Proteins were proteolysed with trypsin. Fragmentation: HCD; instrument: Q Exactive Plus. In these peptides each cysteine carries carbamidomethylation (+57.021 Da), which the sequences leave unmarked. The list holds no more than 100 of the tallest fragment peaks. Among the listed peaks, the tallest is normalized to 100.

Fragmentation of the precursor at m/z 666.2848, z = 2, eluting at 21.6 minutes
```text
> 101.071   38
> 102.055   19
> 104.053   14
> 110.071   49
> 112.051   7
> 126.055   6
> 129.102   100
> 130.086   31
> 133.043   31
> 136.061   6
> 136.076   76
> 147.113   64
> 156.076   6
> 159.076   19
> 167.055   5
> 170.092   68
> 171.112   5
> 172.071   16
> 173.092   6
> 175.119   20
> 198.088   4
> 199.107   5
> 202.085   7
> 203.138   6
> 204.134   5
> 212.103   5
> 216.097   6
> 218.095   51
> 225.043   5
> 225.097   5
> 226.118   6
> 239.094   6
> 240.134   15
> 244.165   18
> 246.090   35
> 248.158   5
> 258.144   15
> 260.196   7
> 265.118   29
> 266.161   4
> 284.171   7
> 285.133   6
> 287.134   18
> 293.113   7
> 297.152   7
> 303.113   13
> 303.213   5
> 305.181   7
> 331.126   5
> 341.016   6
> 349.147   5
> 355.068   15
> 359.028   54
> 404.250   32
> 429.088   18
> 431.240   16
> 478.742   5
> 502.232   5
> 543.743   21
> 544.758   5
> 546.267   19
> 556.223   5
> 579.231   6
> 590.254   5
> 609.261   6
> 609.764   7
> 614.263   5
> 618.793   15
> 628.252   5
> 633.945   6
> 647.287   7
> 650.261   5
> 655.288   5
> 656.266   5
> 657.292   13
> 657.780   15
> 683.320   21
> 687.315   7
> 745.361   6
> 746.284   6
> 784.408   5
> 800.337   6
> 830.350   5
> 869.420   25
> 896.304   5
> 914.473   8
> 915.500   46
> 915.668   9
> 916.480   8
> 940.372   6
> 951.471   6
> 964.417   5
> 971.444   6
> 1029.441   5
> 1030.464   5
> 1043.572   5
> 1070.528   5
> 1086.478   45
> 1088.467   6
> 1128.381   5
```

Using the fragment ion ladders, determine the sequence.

Precursor at m/z 666.2848 and 2+, hence neutral mass 1330.555 Da.

The y ions, taken from the C-terminus, build up from water plus a proton (19.018):
y1 147.113: +128.095 = K
y2 284.171: +137.058 = H
y3 431.240: +147.069 = F
y4 546.267: +115.027 = D
y5 683.320: +137.053 = H
y7 869.420: +186.100 = a gap (could be S + V, in either order)
y9 1086.478: +217.058 = a gap (could be C(+57.02) + G, in either order)
Interval from the last y ion to the full peptide (MH+): 245.08 = a gap (could be M + N, in either order)

Take a proton (1.007) as the start and read the b series from the N-terminus:
b2 246.090: +245.083 = a gap (could be M + N, in either order)
b3 303.113: +57.023 = G

Joining the ladders at b 303.113 and y 869.420: 160.04 = C(+57.02)

Combined: <245.083>GC<186.100>HDFHK. These steps give only the mass of each gap.

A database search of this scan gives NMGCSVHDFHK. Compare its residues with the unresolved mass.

245.083 Da is NM, whose residues add up to 245.083.
186.100 Da is SV, whose residues add up to 186.100.
Calculated mass 1330.555 Da; observed 1330.555 Da.

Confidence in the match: 99%
Peak annotations:
  104.053 M immonium
  110.071 H immonium
  129.102 y1-H2O+
  130.086 y1-NH3+
  133.043 C(cam) immonium
  147.113 y1+
  218.095 a2+
  246.090 b2+
  266.161 y2-H2O+
  284.171 y2+
  303.113 b3+
  431.240 y3+
  543.743 y9++
  546.267 y4+
  609.261 y10++
  609.764 y10++ M+1
  683.320 y5+
  869.420 y7+
  1086.478 y9+